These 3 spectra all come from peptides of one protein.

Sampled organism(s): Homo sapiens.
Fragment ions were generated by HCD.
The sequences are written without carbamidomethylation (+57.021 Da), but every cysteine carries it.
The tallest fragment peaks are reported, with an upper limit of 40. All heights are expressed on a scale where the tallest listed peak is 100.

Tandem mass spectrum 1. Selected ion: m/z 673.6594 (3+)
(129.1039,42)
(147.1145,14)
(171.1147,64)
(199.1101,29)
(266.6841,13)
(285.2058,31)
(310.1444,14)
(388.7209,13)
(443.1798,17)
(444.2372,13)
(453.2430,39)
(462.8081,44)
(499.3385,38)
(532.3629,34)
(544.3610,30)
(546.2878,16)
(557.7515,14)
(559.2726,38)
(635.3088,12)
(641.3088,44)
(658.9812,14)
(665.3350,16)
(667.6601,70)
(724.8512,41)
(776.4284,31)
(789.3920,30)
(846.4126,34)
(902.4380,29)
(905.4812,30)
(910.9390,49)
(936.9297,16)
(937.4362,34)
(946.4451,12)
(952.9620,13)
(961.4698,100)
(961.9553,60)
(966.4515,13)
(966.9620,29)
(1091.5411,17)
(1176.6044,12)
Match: PTEDKDLEADEEDTRKK
Confidence in the match: 99%
Next best: nothing close
Annotated peaks:
ion	m/z
y1-H2O	129.1039
y1	147.1145
a2	171.1147
b2	199.1101
y4++	266.6841
internal RK	285.2058
b3-H2O	310.1444
y6++	388.7209
b4	443.1798
y7-H2O++	444.2372
y7++	453.2430
y4	532.3629
b10++	557.7515
y16+++	641.3088
parent-H2O+++	667.6601
y12++	724.8512
y6	776.4284
y14++	846.4126
y15-NH3++	902.4380
y7	905.4812
y15++	910.9390
b16++	936.9297
b16++ isotope	937.4362
y16-NH3++	952.9620
y16++	961.4698
y9	1091.5411

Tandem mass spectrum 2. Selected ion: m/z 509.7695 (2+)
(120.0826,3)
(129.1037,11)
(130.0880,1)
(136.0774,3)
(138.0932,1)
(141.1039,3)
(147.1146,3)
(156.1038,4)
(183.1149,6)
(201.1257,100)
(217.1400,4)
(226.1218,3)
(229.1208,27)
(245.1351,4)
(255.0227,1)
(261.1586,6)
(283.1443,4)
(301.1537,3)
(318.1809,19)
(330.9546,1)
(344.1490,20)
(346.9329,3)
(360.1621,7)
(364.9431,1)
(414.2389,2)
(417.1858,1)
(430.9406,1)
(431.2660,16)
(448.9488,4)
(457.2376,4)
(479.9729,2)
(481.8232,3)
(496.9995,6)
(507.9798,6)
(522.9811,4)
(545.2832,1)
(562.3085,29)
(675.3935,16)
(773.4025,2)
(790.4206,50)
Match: DLDIMLGNK
Confidence in the match: 99%
Next best: nothing close
Annotated peaks:
ion	m/z
y1-H2O	129.1037
y1-NH3	130.0880
y1	147.1146
a2	201.1257
internal IM-CO	217.1400
b2	229.1208
internal IM	245.1351
y2	261.1586
y3-NH3	301.1537
y3	318.1809
b3	344.1490
internal DIM	360.1621
y4-NH3	414.2389
y4	431.2660
b4	457.2376
y5-NH3	545.2832
y5	562.3085
y6	675.3935
y7-NH3	773.4025
y7	790.4206

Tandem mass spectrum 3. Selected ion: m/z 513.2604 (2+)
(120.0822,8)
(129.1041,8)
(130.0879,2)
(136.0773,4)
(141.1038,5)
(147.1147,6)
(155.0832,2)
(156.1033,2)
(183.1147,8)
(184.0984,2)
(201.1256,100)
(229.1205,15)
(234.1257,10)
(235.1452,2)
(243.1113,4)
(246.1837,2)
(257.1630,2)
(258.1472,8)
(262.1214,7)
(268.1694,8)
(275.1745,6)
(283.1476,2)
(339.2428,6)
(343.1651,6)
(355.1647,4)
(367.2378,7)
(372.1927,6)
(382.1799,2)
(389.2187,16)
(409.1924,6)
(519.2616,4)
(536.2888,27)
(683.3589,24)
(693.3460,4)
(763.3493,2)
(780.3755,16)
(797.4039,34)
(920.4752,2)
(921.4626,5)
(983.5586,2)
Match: DLNFFNQK
Confidence in the match: 99%
Next best: nothing close
Annotated peaks:
ion	m/z
F immonium	120.0822
y1-H2O	129.1041
y1-NH3	130.0879
y1	147.1147
a2	201.1256
b2	229.1205
internal NF-CO	234.1257
internal NQ	243.1113
y2-H2O	257.1630
y2-NH3	258.1472
internal NF	262.1214
y2	275.1745
b3	343.1651
y3-NH3	372.1927
y3	389.2187
internal NFF	409.1924
y4-NH3	519.2616
y4	536.2888
y5	683.3589
y6-NH3	780.3755
y6	797.4039

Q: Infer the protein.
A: Eukaryotic translation initiation factor 2 subunit 2 (EIF2S2, P20042).

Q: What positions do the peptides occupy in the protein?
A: PTEDKDLEADEEDTRKK (48-64), DLNFFNQK (72-79), DLDIMLGNK (116-124).

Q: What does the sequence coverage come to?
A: Residue count: 34 covered of 333 total (10%).